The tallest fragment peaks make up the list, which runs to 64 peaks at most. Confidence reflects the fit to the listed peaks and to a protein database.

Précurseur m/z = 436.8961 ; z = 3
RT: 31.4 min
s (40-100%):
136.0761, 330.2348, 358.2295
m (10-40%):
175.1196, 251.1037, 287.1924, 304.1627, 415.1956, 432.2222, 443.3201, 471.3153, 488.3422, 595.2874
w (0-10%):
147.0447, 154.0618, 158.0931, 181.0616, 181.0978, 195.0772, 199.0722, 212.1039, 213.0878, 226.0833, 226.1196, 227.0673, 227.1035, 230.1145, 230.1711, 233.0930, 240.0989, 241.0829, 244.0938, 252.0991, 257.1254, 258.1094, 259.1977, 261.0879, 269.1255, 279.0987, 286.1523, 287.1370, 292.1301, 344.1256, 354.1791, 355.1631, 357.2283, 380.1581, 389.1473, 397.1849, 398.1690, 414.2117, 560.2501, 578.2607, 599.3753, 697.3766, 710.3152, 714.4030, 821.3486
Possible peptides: {"[TMT6plex]-GALQDYQER": "99%"}
Calculated mass: 1307.6673 Da
Mass error: -0.6 ppm
Share of listed intensity explained: 86%
Observed mass: 1307.666 Da
Peak identities: 175.1196: y1, 304.1627: y2, 432.2222: y3, 595.2874: y4, 710.3152: y5, 287.1924: b1, 358.2295: b2, 471.3153: b3, 599.3753: b4, 714.4030: b5, 158.0931: y1-NH3, 286.1523: y2-H2O, 287.1370: y2-NH3, 414.2117: y3-H2O, 415.1956: y3-NH3, 578.2607: y4-NH3, 821.3486: y6-NH3, 697.3766: b5-NH3, 259.1977: a1, 330.2348: a2, 443.3201: a3, 230.1145: int(QE-CO), 240.0989: int(QE-H2O), 244.0938: int(QD), 251.1037: int(DY-CO), 258.1094: int(QE), 279.0987: int(DY), 292.1301: int(YQ), 136.0761: immonium Y, 230.1711: cleaved tag

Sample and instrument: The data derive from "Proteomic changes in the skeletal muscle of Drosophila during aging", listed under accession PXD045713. Sampled organism(s): Drosophila melanogaster. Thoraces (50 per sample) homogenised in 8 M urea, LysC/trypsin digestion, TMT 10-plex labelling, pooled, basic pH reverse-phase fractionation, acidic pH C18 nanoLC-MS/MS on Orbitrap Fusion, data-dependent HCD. Sample details: run type: fraction series; strain: w1118; material: thorax (skeletal muscle), male; mixed conditions: age 1 week and 8 weeks; fraction: 6. Digestion: trypsin. The instrument was Orbitrap Fusion, and the fragmentation method was HCD.